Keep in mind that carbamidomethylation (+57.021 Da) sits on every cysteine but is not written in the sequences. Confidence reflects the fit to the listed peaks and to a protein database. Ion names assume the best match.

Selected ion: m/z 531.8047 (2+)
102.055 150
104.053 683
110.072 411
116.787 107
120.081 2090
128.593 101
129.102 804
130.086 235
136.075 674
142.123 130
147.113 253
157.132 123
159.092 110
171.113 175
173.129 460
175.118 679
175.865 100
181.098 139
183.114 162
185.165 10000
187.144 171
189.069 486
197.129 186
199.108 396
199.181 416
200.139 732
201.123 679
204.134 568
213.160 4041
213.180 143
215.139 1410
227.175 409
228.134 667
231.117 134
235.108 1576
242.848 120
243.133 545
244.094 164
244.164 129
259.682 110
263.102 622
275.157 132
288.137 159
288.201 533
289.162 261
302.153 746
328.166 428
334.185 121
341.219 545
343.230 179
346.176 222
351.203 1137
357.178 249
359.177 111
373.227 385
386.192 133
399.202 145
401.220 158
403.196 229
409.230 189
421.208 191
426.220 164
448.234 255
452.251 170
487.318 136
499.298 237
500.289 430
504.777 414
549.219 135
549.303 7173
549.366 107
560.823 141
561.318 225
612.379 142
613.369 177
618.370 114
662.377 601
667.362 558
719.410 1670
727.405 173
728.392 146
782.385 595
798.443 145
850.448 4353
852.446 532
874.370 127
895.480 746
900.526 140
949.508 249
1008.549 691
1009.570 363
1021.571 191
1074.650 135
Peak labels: 147.11 y1 +K | 204.13 y2 +G | 351.20 y3 +F | 452.25 y4 +T | 549.30 y5 +P | 275.16 y5²⁺ | 662.38 y6 +I | 719.41 y7 +G | 850.45 y8 +M | 949.51 y9 +V | 213.16 b2 +LV | 401.22 b4 +MG | 129.10 y1-H2O | 130.09 y1-NH3 | 185.17 a2 | 373.23 a4 | 171.11 internal GI | 181.10 internal PT-H2O | 189.07 internal MG | 199.11 internal PT | 231.12 internal VM | 288.14 internal VMG | 302.15 internal MGI | 328.17 internal PTF-H2O | 346.18 internal PTF | 403.20 internal PTFG | 104.05 imm. M | 120.08 imm. F
Ranked matches:
- LVMGIPTFGK [0.99]
Modified residues: none
Mass error: +0.5 ppm
Measured neutral mass: 1061.595 Da

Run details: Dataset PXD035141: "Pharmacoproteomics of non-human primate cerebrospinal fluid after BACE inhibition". The sample was prepared from Macaca mulatta. Sample details: material: cerebrospinal fluid. Digested with trypsin. Spectra were recorded on Q Exactive using HCD fragmentation.